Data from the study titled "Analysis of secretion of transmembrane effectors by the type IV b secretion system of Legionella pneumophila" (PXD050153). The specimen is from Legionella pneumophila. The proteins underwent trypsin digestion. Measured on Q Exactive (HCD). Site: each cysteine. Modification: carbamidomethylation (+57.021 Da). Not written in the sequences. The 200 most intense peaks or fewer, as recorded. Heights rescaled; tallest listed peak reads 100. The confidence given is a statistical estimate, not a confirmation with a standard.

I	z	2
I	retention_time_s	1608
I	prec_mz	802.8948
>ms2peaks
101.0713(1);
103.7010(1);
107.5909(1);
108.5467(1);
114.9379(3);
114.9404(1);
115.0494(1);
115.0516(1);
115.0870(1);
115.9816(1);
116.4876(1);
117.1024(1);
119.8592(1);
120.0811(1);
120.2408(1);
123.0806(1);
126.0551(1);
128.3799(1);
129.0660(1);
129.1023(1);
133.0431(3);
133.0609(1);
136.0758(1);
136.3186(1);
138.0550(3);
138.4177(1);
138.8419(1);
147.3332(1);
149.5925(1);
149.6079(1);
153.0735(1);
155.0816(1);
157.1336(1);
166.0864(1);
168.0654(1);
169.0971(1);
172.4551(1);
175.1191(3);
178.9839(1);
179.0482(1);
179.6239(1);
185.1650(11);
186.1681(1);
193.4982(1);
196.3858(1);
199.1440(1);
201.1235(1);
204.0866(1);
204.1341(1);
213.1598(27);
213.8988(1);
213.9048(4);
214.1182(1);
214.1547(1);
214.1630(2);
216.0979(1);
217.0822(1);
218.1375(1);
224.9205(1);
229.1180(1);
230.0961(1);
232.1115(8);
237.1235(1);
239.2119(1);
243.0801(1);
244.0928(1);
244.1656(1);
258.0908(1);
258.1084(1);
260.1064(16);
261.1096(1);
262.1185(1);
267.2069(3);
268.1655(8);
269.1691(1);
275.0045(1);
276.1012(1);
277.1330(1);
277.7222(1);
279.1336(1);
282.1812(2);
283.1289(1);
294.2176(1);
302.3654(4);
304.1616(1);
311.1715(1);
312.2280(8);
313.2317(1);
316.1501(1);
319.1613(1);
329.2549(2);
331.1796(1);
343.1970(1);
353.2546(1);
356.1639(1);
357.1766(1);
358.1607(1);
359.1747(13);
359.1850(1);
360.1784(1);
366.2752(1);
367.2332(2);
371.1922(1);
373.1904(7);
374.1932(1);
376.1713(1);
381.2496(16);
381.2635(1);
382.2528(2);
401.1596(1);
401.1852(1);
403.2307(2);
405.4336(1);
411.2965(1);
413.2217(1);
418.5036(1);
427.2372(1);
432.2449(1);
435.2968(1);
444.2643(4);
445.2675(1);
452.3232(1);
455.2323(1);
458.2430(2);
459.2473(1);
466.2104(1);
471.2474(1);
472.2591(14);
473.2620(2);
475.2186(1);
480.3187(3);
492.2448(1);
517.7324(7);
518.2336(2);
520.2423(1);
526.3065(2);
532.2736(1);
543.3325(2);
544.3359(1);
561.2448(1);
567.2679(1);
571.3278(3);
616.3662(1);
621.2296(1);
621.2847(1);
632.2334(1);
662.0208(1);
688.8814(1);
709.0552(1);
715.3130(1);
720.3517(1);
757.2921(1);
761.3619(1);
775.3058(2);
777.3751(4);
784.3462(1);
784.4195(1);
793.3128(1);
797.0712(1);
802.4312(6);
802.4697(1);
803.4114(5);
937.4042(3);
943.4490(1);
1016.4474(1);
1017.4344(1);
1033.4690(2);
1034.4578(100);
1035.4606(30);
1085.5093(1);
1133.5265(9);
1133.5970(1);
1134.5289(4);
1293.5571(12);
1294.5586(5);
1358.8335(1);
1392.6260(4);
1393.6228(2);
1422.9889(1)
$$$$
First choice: VLVCVPCGSTQ[Deamidated]VER, probability 95%
Chemical formula: C66H113N19O23S2
Calculated mass: 1603.7698 Da
Error: +3.3 ppm
Share of listed intensity explained: 72%
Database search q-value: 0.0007
Neutral mass: 1603.775 Da
Peaks accounted for: 133.0431 imm. C(cam), 175.1191 y1, 185.1650 a2, 186.1681 a2+i, 201.1235 int(Q[Deamidated]V-CO), 213.1598 b2, 229.1180 int(Q[Deamidated]V), 230.0961 int(PC-CO), 232.1115 int(VC-CO), 258.0908 int(PC), 260.1064 int(VC), 261.1096 int(VC)+i, 294.2176 b3-H2O, 304.1616 y2, 312.2280 b3, 313.2317 b3+i, 358.1607 int(Q[Deamidated]VE), 359.1747 int(VCV), 360.1784 int(VCV)+i, 373.1904 int(LVC), 374.1932 int(LVC)+i, 403.2307 y3, 444.2643 a4, 445.2675 a4+i, 472.2591 b4, 473.2620 b4+i, 517.7324 y9^2, 518.2336 y9^2+i, 532.2736 y4, 543.3325 a5, 544.3359 a5+i, 567.2679 y10^2, 571.3278 b5, 632.2334 int(PCGSTQ[Deamidated]), 720.3517 y6, 777.3751 y7, 937.4042 y8, 1016.4474 y9-H2O, 1017.4344 y9-NH3, 1034.4578 y9, 1035.4606 y9+i, 1133.5265 y10, 1134.5289 y10+i, 1293.5571 y11, 1294.5586 y11+i, 1392.6260 y12, 1393.6228 y12+i